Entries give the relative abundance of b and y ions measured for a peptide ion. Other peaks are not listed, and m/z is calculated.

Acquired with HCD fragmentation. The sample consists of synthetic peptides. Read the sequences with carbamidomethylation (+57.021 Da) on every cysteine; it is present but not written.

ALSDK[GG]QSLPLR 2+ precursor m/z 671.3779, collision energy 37
175.119 ... 42 = y1
185.128 ... 23 = b2
272.160 ... 4 = b3
288.203 ... 5 = y2
315.166 ... 2 = b5++
385.256 ... 100 = y3
387.187 ... 2 = b4
478.288 ... 6 = y7++
498.340 ... 26 = y4
579.317 ... 3 = y9++
585.372 ... 86 = y5
629.325 ... 4 = b5
713.430 ... 83 = y6
955.568 ... 36 = y7
1070.595 ... 26 = y8
1157.627 ... 65 = y9